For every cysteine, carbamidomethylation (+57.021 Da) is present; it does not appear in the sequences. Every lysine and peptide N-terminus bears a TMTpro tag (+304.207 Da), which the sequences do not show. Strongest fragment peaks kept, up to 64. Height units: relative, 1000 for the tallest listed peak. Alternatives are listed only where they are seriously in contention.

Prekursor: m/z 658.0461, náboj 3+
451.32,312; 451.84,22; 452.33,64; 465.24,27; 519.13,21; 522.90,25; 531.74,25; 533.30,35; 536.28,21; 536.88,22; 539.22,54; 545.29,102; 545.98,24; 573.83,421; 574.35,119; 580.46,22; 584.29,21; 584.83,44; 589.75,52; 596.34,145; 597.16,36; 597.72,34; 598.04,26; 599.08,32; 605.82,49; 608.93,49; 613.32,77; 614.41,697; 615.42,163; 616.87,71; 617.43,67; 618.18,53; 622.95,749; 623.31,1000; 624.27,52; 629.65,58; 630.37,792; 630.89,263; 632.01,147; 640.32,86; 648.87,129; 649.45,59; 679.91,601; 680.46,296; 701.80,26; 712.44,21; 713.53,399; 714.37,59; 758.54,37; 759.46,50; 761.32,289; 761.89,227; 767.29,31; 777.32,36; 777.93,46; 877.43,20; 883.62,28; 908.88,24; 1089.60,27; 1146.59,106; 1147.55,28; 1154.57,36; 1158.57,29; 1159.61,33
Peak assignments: y1 +K = 451.32, y2 +Y = 614.41, y3 +V = 713.53, y5 +GI = 883.62, b2 +VE = 533.30, b8 = 1089.60, b8^2 = 545.29, b9 +G = 1146.59, b9^2 = 573.83, b10^2 +I = 630.37, b11^2 +V = 679.91, b12^2 +Y = 761.32, y2-H2O = 596.34, y2-H2O 13C = 597.16, y2 13C = 615.42, y3 13C = 714.37, b9 13C = 1147.55
Rank 1: VELGEADAGIVYK
Certainty: very likely
Alternatives: n/a
Chemical formula: C77[13C]14H148N16[15N]4O27 | Theoretical neutral mass: 1971.1174 Da | Error: -0.5 ppm | Bond coverage: 6 of 12 | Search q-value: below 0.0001 | Protein match: Molybdenum ABC transporter, periplasmic molybdenum-binding protein ModA (KY5_2512c, A0A291Q6W7) | Residues: 190-202

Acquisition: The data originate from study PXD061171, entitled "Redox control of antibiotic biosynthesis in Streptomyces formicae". The sample was prepared from Streptomyces formicae. The sample: material: whole-cell biomass; medium: SFM agar; time: 5 days growth. Enzyme used for proteolysis: trypsin. Mass spectrometer: Orbitrap Eclipse. Fragmentation method: CID. Fragment masses are of low resolution, good to about 0.5 m/z.